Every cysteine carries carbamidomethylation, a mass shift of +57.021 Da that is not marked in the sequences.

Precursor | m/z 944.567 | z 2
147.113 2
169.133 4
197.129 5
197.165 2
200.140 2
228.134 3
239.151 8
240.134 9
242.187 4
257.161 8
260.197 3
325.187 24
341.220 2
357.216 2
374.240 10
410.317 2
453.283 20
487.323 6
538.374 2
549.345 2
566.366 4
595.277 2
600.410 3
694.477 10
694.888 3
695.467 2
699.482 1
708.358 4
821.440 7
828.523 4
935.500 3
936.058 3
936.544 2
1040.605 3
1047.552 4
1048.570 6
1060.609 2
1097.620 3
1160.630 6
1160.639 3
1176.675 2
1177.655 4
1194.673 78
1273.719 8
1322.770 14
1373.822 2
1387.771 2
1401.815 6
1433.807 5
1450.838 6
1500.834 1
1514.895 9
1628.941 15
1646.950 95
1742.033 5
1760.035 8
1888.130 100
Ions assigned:
147.113 → y1
169.133 → internal PV-CO
197.129 → internal PV
200.140 → internal VQ-CO
228.134 → internal VQ
242.187 → b2
257.161 → internal QK
260.197 → y2
325.187 → internal PVQ
341.220 → internal LIN
357.216 → y3-NH3
374.240 → y3
453.283 → internal PVQK
487.323 → y4
538.374 → a5
549.345 → b5-NH3
566.366 → b5
595.277 → internal PGPDEV
600.410 → y5
699.482 → y6
828.523 → y7
936.058 → prec-NH3^2
1040.605 → y9
1060.609 → b10
1097.620 → y10
1176.675 → y11-H2O
1177.655 → y11-NH3
1194.673 → y11
1322.770 → y12
1373.822 → a13
1401.815 → b13
1433.807 → y13-NH3
1450.838 → y13
1514.895 → b14
1628.941 → b15
1646.950 → y15
1742.033 → b16
1760.035 → y16
1888.130 → prec
Ranked matches:
1) KIPVQKPGPDEVLINIK (prob. 0.99)
Intensity explained: 86%
Source protein: alcohol dehydrogenase (BJF96_g4110, A0A2J8CIU0)
Species: Verticillium dahliae
Neutral mass: 1887.119 Da
Residues whose order the peaks leave open: P3-V4, P9-D10

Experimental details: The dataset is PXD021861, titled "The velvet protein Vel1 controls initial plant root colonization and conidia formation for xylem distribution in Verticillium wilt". Origin (species): Verticillium dahliae JR2. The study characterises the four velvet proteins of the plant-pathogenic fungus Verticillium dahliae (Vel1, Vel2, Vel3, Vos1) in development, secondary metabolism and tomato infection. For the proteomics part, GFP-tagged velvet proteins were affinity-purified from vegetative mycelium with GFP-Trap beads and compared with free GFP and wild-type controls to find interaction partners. Sample conditions: strain: JR2; material: mycelium; medium: potato dextrose medium; time: 72 h growth; extract: GFP-Trap affinity pull-down. The digestion used trypsin. Note that the instrument was Q Exactive HF. Fragment peaks have been charge-reduced to 1+ wherever their charge could be determined.